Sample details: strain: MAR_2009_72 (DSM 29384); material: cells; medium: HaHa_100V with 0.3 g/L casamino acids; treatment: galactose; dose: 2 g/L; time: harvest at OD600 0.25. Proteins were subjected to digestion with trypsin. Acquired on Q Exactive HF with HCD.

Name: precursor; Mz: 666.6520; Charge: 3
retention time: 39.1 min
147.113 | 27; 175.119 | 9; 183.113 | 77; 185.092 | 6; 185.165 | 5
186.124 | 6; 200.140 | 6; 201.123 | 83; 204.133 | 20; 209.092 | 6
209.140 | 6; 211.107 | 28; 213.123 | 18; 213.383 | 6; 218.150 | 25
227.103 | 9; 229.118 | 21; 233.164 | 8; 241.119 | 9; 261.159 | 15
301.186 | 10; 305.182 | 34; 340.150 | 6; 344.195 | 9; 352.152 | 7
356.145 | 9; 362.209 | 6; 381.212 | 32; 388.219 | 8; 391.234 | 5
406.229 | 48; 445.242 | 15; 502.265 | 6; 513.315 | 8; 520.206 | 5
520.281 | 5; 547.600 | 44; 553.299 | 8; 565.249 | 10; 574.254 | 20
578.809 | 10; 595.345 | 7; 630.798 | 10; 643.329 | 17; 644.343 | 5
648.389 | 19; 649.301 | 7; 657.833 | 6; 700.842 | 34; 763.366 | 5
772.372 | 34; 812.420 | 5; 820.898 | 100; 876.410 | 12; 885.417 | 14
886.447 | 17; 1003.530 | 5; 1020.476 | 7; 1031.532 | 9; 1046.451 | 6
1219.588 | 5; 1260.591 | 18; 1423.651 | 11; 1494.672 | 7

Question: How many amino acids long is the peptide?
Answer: Number of residues: 16.

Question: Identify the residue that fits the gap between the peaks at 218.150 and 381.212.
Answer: Gap: 163.062 | Match: tyrosine (Y) | Residue mass: 163.063

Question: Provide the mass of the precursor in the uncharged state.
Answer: Neutral mass = 3 × (m/z − 1.00728) = 1996.934 Da.

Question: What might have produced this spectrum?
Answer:
1) EVEPEDEQRYQTIYAK, 0.99

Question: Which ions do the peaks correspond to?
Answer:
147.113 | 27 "y1"; 175.119 | 9 "?"; 183.113 | 77 "?"; 185.092 | 6 "?"; 185.165 | 5 "?"
186.124 | 6 "?"; 200.140 | 6 "y2-H2O"; 201.123 | 83 "a2"; 204.133 | 20 "?"; 209.092 | 6 "?"
209.140 | 6 "?"; 211.107 | 28 "b2-H2O"; 213.123 | 18 "?"; 213.383 | 6 "?"; 218.150 | 25 "y2"
227.103 | 9 "?"; 229.118 | 21 "b2"; 233.164 | 8 "?"; 241.119 | 9 "?"; 261.159 | 15 "?"
301.186 | 10 "?"; 305.182 | 34 "?"; 340.150 | 6 "b3-H2O"; 344.195 | 9 "?"; 352.152 | 7 "?"
356.145 | 9 "internal EPE"; 362.209 | 6 "y6^2"; 381.212 | 32 "y3"; 388.219 | 8 "?"; 391.234 | 5 "?"
406.229 | 48 "?"; 445.242 | 15 "?"; 502.265 | 6 "?"; 513.315 | 8 "?"; 520.206 | 5 "?"
520.281 | 5 "?"; 547.600 | 44 "y13^3"; 553.299 | 8 "?"; 565.249 | 10 "?"; 574.254 | 20 "?"
578.809 | 10 "?"; 595.345 | 7 "y5"; 630.798 | 10 "?"; 643.329 | 17 "?"; 644.343 | 5 "?"
648.389 | 19 "?"; 649.301 | 7 "?"; 657.833 | 6 "?"; 700.842 | 34 "?"; 763.366 | 5 "y12-H2O^2"
772.372 | 34 "y12^2"; 812.420 | 5 "?"; 820.898 | 100 "y13^2"; 876.410 | 12 "y14-H2O^2"; 885.417 | 14 "y14^2"
886.447 | 17 "?"; 1003.530 | 5 "?"; 1020.476 | 7 "?"; 1031.532 | 9 "?"; 1046.451 | 6 "?"
1219.588 | 5 "?"; 1260.591 | 18 "?"; 1423.651 | 11 "?"; 1494.672 | 7 "?"